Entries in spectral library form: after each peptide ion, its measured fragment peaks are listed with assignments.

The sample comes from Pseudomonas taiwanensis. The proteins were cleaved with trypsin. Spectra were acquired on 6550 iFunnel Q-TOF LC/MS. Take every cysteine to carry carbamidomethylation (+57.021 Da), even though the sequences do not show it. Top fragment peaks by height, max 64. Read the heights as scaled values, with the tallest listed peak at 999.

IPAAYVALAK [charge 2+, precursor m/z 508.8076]
70.065 999 immonium P
71.066 43
72.080 249 immonium V
84.082 43 immonium K-NH3
86.096 974 immonium L/I
101.107 50 immonium K
120.081 70
127.087 110
129.102 132 y1-H2O
130.086 45 y1-NH3
134.043 40
136.076 70 immonium Y
141.101 58
147.112 104 y1
159.093 87
169.110 235
171.074 59
175.115 46
183.151 51 a2
188.146 67
199.122 137
200.141 62 y2-H2O
211.142 148 b2
240.133 121 PAA internal
242.142 42
263.139 818 YV internal
271.140 68
284.175 57
285.089 46
297.176 56
334.175 60 AYV internal
352.183 68
353.685 50
387.698 56
402.273 53 y4
403.741 68 y8++
410.212 68
431.224 43
452.270 802 y9++
455.756 42
473.729 49
499.758 48
500.245 179
500.759 60
501.337 73 y5
510.772 205
511.755 92
518.304 42
540.636 47
549.317 49
555.821 46
623.305 40
648.375 85
660.365 47
664.400 134 y6
686.387 54 b7
695.853 54
711.882 48
735.444 79 y7
752.396 47
806.477 274 y8
817.486 65
903.520 163 y9
905.535 77
Estimated confidence: 0.99

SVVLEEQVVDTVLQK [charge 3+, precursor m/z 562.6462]
70.044 64
72.080 999 immonium V
84.044 47 immonium E-H2O
86.096 245 immonium L/I
101.070 163 immonium Q
102.060 84
129.066 35
147.112 61 y1
159.113 594 a2
160.113 59
171.148 52
173.131 45
185.164 91 VL-CO internal
187.108 503 b2
199.070 36
201.123 43 TV internal
213.158 100 VL internal
215.140 39 LE-CO internal
241.118 71
243.132 113 LE internal
255.171 35
257.159 50 y2-H2O
258.117 88
275.170 128 y2
286.175 131 b3
298.141 77 VDT-H2O internal
300.195 36
316.148 32 VDT internal
337.690 37
342.201 85 VLE internal
369.140 42
381.248 40 b4-H2O
387.147 42
388.256 81 y3
392.728 31 y7-H2O++
393.704 43
399.258 74 b4
429.232 43 DTVL internal
441.198 41
442.738 37
471.241 41 VLEE internal
483.285 38
487.325 60 y4
500.273 76
510.287 39 b5-H2O
515.290 38
528.304 74 b5
544.280 36
571.309 33 y10-NH3++
588.371 123 y5
599.305 69
639.332 70 b6-H2O
648.341 33
657.349 41 b6
698.370 55
703.398 435 y6
750.416 40 y13++
767.391 41 b7-H2O
785.406 81 b7
802.467 364 y7
866.456 32 b8-H2O
884.472 47 b8
901.535 69 y8
902.537 75 y8 isotope
Estimated confidence: 0.99

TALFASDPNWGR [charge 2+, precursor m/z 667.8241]
72.081 69
74.060 294 a1
86.096 626 immonium L/I
87.101 69 immonium L/I isotope
120.079 286 immonium F
136.074 75
145.096 349 a2
173.091 941 b2
185.129 147 AL internal
217.080 78
227.174 67
233.166 155 LF-CO internal
241.155 355
261.161 325 LF internal
268.168 72 b3-H2O
269.171 80
279.690 78
286.175 999 b3
313.148 65
332.193 232
357.212 66
361.185 127
391.195 118
403.232 71 ALFA internal
405.250 130 a4
416.186 80 y7++
421.171 121 FASD internal
433.244 243 b4
454.231 111
486.269 220 b5-H2O
500.241 81
504.279 144 b5
515.283 147
525.249 102 y9++
533.588 99
556.302 69
581.786 97 y10++
617.888 130
629.315 527 y5
631.311 66
645.349 82
659.826 98
665.227 89
670.359 192
670.776 227
671.344 75
688.336 81 b7-H2O
725.369 95
744.346 151 y6
788.444 65
789.093 85
800.456 109
831.372 580 y7
833.391 111
836.896 110
874.508 78
890.115 102
902.413 664 y8
930.497 66
952.485 72
1011.506 76
1049.480 401 y9
1052.501 69
1162.569 178 y10
Estimated confidence: 0.99

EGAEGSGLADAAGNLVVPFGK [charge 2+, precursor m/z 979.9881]
82.039 65
86.095 123 immonium L/I
147.076 45
204.133 61 y2
227.098 44
239.067 45
258.106 85 b3
339.165 46
345.139 46 AEGS internal
415.193 65
435.136 44
448.254 999 y4
455.264 51
478.190 92
547.307 187
548.324 139
646.383 44 y6
668.339 65
674.317 53
683.295 107 b8-H2O
701.307 66 b8
703.294 70
717.797 45
732.768 45
740.001 46
753.889 54
757.322 48
760.365 56
773.347 78
788.281 53
814.181 71
886.956 51 y19++
888.917 48
895.970 49
905.311 49
906.776 49
923.769 64
930.541 54 y9
931.541 71
940.406 47 b11-H2O
941.059 43
941.778 44
942.130 90
945.484 67
947.758 124
948.066 116
971.479 62 precursor-NH3++
973.034 51
982.003 156
983.084 56
983.548 139
1001.579 50 y10
1002.586 62 y10 isotope
1011.444 47 b12-H2O
1012.436 51
1072.611 70 y11
1076.012 83
1133.065 46
1187.628 46 y12
1188.637 53 y12 isotope
1189.655 57
1259.682 70
1412.657 68 b16
1428.778 73 y15
Estimated confidence: 0.99